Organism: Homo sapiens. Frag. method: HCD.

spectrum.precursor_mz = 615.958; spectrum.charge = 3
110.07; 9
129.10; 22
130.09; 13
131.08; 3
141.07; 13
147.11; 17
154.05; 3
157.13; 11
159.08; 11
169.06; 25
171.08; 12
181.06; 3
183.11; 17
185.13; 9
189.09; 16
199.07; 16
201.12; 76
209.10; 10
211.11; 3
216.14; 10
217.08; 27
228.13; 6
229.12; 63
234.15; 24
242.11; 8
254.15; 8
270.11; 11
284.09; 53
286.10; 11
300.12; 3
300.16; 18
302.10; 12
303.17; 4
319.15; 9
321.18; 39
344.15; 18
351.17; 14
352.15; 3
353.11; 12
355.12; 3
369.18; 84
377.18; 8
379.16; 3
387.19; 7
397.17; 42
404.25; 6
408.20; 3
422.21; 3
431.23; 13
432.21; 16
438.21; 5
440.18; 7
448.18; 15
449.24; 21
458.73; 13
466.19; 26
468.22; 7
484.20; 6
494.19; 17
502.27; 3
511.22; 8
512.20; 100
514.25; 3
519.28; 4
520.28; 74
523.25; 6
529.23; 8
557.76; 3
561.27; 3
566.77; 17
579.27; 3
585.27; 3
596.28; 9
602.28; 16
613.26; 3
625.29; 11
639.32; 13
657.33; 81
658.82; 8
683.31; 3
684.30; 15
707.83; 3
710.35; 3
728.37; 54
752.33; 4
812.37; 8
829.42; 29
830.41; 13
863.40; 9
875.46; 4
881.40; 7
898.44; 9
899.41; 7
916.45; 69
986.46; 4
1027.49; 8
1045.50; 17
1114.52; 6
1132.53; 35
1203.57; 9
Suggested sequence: EGDLDLASESTAHAQSSK
Confidence: very high, 99%
Elemental formula: C74H120N22O33 | Monoisotopic mass: 1844.8388 Da | Share of listed intensity explained: 73% | Observed mass: 1844.852 Da
What each peak is: b5-H2O+ at 512.20 | y6+ at 657.33 | int(DL-CO) at 201.12 | y5+ at 520.28 | y9+ at 916.45 | int(DL) at 229.12 | y7+ at 728.37 | b3-H2O+ at 284.09 | b4-H2O+ at 397.17 | y3+ at 321.18 | y11+ at 1132.53 | y8+ at 829.42 | int(SE) at 217.08 | b2-H2O+ at 169.06 | y2+ at 234.15 | y1-H2O+ at 129.10 | y4+ at 449.24 | int(DLA) at 300.16 | int(DLD) at 344.15 | y11++ at 566.77 | y10+ at 1045.50 | y1+ at 147.11 | y4-NH3+ at 432.21 | int(ST) at 189.09 | y12++ at 602.28 | int(SE-H2O) at 199.07 | y9++ at 458.73 | y4-H2O+ at 431.23 | y6-H2O+ at 639.32 | y1-NH3+ at 130.09 | int(ST-H2O) at 171.08 | b3+ at 302.10 | int(LA-CO) at 157.13 | a2+ at 159.08 | b6-H2O+ at 625.29 | int(AH) at 209.10 | y2-H2O+ at 216.14 | y12+ at 1203.57 | y9-H2O+ at 898.44 | int(LA) at 185.13 | imm H at 110.07 | y10-H2O+ at 1027.49 | y13++ at 658.82 | int(DLAS) at 387.19 | y11-H2O+ at 1114.52 | y10++ at 523.25 | y3-H2O+ at 303.17 | y11-H2O++ at 557.76 | int(AHAQ) at 408.20 | y5-H2O+ at 502.27 | y14-NH3++ at 707.83